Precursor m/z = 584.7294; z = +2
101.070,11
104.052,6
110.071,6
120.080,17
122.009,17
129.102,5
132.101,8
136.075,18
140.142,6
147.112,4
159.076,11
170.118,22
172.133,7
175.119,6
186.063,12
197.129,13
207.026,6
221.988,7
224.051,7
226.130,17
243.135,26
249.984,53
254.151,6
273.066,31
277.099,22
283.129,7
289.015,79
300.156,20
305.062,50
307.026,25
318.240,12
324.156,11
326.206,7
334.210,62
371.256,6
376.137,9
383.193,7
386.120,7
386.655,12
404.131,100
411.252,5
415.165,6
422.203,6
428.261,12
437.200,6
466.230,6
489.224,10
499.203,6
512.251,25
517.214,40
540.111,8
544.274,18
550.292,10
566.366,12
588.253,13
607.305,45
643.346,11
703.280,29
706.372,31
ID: [Delta:H(2)C(2)]-EC[Methylthio]VIADC[Methylthio]GQL
How sure: 90%
Other possibilities: none
Error: +0.8 ppm
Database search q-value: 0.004
Order not fixed by the main ion series: E1-C2, C7-Q9
Peak annotations: y1 = 132.101 | b2 = 305.062 | b3 = 404.131 | b4 = 517.214 | b5 = 588.253 | b6 = 703.280 | y2-NH3 = 243.135 | y3-NH3 = 300.156 | b3-H2O = 386.120 | b4-H2O = 499.203 | a3 = 376.137 | Q immonium = 101.070

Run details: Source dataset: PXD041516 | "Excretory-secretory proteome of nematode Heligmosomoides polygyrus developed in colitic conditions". Derived from Heligmosomoides polygyrus bakeri. Recorded for this sample: material: excretory-secretory products; time: L4 stage (6 days post infection). The proteins underwent trypsin digestion. Note that the instrument was LTQ Orbitrap Elite.